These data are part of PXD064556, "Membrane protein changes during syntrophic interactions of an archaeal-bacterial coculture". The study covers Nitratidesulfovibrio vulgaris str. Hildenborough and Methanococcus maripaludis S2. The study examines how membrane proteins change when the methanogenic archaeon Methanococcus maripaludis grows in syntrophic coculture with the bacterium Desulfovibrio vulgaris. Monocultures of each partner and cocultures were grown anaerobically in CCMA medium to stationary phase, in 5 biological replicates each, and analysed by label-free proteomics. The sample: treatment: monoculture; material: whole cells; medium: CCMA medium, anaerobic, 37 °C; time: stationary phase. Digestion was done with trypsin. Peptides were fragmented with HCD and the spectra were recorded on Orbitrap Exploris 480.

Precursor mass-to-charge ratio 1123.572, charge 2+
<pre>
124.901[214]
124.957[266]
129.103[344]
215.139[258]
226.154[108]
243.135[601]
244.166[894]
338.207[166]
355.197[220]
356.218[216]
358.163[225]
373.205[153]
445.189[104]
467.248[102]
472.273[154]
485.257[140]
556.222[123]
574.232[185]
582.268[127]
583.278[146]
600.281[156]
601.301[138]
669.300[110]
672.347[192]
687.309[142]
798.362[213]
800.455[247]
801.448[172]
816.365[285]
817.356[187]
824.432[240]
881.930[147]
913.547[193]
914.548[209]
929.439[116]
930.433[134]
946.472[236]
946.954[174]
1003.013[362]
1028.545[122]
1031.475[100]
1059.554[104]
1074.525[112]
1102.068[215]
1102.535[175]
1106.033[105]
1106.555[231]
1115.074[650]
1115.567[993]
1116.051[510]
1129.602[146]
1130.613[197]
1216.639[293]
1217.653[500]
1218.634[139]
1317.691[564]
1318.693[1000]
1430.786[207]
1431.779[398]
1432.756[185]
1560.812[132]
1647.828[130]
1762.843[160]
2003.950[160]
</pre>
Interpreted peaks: 244.17 (y2 +PK), 373.21 (y3 +E), 472.27 (y4 +V), 672.35 (y6 +AE), 800.46 (y7 +K), 913.55 (y8 +I), 1028.55 (y9 +D), 1129.60 (y10 +T), 1216.64 (y11 +S), 1317.69 (y12 +T), 1430.79 (y13 +I), 243.14 (b2 +EL), 356.22 (b3 +L), 485.26 (b4 +E), 600.28 (b5 +D), 687.31 (b6 +S), 816.37 (b7 +E), 929.44 (b8 +I), 129.10 (y1-H2O), 226.15 (y2-H2O), 355.20 (y3-H2O), 338.21 (b3-H2O), 467.25 (b4-H2O), 582.27 (b5-H2O), 669.30 (b6-H2O), 798.36 (b7-H2O), 215.14 (a2), 1115.07 (prec-NH3²⁺), 445.19 (internal LEDS), 914.55 (y8 13C), 1115.57 (prec-NH3²⁺ 13C), 1130.61 (y10 13C)
Plausible peptides:
1) ELLEDSEITSTDIKAEVEPK - firm
PTMs: none
Bonds covered: 16 of 19
From protein: F420-non-reducing hydrogenase subunit alpha (vhuA, Q6LWL5)
Location: 343-362